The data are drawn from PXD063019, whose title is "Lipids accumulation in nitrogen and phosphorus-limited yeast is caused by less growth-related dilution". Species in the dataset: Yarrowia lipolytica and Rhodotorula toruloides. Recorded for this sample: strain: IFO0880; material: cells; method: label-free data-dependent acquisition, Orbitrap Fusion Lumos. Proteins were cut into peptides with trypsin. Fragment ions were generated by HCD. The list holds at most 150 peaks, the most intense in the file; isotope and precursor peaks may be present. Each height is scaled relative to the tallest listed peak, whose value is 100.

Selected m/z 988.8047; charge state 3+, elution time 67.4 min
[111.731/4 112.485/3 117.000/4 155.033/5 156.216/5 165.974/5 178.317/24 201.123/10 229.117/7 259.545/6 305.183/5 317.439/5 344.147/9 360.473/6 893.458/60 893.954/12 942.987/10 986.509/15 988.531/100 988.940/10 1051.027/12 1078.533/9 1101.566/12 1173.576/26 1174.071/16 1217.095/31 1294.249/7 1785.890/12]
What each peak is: y3 +SAK = 305.18; y11 = 1078.53; y18 = 1785.89; y18^2 = 893.46; y19^2 +V = 942.99; y20^2 +S = 986.51; y21^2 +E = 1051.03; y22^2 +T = 1101.57; y24^2 +GS = 1173.58; y25^2 +S = 1217.10; b2 +DL = 229.12; b3 +D = 344.15; a2 = 201.12; y18^2 iso1 = 893.95; y24^2 iso1 = 1174.07
Candidate sequences: {"DLDSTSGSTESVPSTLAHTFSAPNTGVSAK": "probable, 90%"}
Mods: none | Elemental formula: C124H198N34O50 | Monoisotopic mass: 2963.3996 Da | Precursor error: -2.5 ppm | Intensity explained: 57% | Backbone bonds with an ion: 11 of 29 | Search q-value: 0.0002 | Neutral mass: 2963.392 Da